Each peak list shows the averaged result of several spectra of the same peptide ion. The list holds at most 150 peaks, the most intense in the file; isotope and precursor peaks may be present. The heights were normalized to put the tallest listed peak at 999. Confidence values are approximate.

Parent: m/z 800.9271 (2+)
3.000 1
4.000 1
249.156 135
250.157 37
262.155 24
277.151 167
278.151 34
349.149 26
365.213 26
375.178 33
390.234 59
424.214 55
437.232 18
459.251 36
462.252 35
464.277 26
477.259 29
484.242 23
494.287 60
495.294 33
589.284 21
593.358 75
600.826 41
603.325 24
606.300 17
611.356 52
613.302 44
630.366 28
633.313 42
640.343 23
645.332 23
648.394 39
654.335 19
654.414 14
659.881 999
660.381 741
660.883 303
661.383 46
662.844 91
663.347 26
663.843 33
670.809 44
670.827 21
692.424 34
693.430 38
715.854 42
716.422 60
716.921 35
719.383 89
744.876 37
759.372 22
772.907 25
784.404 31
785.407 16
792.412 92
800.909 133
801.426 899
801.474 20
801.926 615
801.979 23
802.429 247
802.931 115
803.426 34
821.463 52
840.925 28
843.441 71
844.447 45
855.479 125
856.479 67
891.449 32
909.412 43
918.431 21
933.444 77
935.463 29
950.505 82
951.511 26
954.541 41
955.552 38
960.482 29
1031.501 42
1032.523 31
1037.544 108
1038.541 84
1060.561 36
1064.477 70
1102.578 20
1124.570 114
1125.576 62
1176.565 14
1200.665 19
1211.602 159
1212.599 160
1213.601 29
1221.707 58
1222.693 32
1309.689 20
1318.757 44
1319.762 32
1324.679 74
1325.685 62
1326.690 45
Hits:
  YLLSSSEEVVSFLK (prob. 99%)
Chemical formula: C74H117N15O24; Matched intensity: 29%
Fragment annotation: 277.151 [b2]; 1212.599 [y11 isotope]; 1211.602 [y11]; 249.156 [a2]; 800.909 [parent++]; 1124.570 [y10]; 1037.544 [y9]; 792.412 [parent-NH3++]; 662.844 [y12++]; 719.383 [y13++]; 1038.541 [y9 isotope]; 950.505 [y8]; 593.358 [y5]; 1324.679 [y12]; 1125.576 [y10 isotope]; 1325.685 [y12 isotope]; 494.287 [y4]; 390.234 [b3]; 821.463 [y7]; 1326.690 [y12 2nd isotope]; 909.412 [b8]; 633.313 [b6-H2O]; 250.157 [a2 isotope]; 459.251 [b4-H2O]; 278.151 [b2 isotope]; 692.424 [y6]; 663.843 [y12++ 2nd isotope]; 495.294 [y4 isotope]; 375.178 [int(LSSS)]; 1213.601 [y11 2nd isotope]; 477.259 [b4]; 663.347 [y12++ isotope]; 951.511 [y8 isotope]; 654.335 [y12-NH3++]; 606.300 [y11++]; 1176.565 [b11-H2O]

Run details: Taxon: Zea mays. The technique used to fragment the peptides was CID.